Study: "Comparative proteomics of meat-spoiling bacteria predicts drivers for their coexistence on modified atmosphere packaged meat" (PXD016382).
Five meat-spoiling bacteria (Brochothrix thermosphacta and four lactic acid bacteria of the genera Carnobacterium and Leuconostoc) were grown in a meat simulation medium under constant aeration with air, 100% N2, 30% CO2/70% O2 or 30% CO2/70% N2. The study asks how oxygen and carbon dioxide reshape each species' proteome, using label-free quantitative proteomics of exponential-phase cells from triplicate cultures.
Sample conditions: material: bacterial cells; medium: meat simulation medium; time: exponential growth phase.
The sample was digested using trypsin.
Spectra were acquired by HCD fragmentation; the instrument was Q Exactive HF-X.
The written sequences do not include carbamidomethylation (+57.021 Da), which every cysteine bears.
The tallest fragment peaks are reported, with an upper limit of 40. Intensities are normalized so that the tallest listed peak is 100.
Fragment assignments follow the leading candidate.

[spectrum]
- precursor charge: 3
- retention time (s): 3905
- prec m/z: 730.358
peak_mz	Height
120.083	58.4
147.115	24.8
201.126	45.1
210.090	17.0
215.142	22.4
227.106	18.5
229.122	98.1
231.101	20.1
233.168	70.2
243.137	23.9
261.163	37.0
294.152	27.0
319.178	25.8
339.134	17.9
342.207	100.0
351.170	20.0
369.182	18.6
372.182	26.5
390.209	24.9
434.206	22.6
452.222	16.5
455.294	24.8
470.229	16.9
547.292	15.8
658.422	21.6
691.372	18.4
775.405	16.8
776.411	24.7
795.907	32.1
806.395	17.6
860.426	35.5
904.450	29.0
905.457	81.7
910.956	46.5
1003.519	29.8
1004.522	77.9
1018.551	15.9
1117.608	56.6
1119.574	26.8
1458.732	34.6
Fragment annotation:
- y1 +K, 147.115
- y2 +M[Oxidation], 294.152
- y5 +HFI, 691.372
- y6 +D, 806.395
- y7 +V, 905.457
- y8 +I, 1018.551
- y13 2+, 795.907
- y14 2+ +E, 860.426
- y15 2+ +T, 910.956
- b4, 369.182
- b5 +T, 470.229
- y3-NH3, 390.209
- b4-H2O, 351.170
- b5-H2O, 452.222
- internal EIV, 342.207
- imm(F), 120.083
First choice: N[Ammonia-loss]GTLTEESVQEIVDHFIM[Oxidation]K (confidence 70%); alternatively another sequence or form (confidence 30%)
Observed mass: 2188.052 Da